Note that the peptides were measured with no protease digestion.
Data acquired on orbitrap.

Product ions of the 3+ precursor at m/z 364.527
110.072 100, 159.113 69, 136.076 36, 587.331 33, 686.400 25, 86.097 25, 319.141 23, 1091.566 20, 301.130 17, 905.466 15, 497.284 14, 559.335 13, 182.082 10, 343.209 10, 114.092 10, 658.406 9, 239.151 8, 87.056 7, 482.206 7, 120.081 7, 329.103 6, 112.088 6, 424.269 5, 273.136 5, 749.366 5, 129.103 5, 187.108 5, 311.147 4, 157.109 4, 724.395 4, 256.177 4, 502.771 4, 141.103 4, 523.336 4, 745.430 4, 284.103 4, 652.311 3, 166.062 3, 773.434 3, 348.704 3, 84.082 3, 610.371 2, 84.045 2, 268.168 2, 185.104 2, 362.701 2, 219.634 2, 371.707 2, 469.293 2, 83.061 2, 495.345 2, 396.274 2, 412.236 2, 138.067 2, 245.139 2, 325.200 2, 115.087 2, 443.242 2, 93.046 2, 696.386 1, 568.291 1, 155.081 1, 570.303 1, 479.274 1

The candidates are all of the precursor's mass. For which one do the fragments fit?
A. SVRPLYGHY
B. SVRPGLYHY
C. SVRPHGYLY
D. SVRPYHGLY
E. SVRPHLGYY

B, i.e. SVRPGLYHY.

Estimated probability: 0.99
Peak annotations: imm. L/I 86.097; imm. H 110.072; imm. R-17 112.088; imm. Y 136.076; int(PG) 155.081; a2 159.113; y1 182.082; b2 187.108; int(VR) 256.177; int(PGL) 268.168; y2-18 301.130; y2 319.141; b3-18 325.200; b3 343.209; int(RPGL) 424.269; a5 469.293; b5-18 479.274; y3 482.206; b5 497.284; y8^2+ 502.771; int(PGLYH) 568.291; b6 610.371; y5 652.311; y6 749.366; b7 773.434; y7 905.466; precursor 1091.566